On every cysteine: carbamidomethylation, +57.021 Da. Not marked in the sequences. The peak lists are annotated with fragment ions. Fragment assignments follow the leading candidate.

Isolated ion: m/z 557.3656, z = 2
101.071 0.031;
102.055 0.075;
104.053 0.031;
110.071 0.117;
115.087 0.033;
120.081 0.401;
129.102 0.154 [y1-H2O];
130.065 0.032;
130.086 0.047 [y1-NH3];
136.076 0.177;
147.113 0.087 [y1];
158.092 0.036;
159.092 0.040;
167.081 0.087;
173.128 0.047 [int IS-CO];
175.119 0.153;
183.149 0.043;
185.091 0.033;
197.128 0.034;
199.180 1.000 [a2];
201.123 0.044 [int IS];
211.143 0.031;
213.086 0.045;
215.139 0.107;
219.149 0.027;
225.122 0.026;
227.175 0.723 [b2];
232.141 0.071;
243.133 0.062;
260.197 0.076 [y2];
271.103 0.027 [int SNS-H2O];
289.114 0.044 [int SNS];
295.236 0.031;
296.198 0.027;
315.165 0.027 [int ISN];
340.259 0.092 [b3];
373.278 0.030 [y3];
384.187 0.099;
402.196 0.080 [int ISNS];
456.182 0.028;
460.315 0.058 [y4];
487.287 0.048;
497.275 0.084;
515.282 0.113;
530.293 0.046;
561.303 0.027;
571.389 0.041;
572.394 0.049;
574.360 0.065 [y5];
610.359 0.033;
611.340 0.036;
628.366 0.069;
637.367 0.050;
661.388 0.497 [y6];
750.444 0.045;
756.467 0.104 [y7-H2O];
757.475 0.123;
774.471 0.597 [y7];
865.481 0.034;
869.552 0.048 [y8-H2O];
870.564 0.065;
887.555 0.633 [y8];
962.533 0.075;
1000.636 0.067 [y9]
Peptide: LLIISNSLLK
Reliability: 99%
Other contenders: n/a
PTMs: none; Molecular formula: C52H96N12O14; Monoisotopic mass: 1112.7169 Da; Error: -0.2 ppm; Matched intensity: 62%; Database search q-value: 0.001; From protein: B-cell scaffold protein with ankyrin repeats (Bank1, Q80VH0); Residues: 82-91; Species: Mus musculus; Precursor neutral mass: 1112.717 Da

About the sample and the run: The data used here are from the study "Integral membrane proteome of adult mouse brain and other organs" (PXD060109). Sampled organism(s): Mus musculus. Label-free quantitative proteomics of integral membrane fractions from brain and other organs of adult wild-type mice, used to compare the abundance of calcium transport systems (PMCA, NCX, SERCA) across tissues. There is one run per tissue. Digestion was done with trypsin.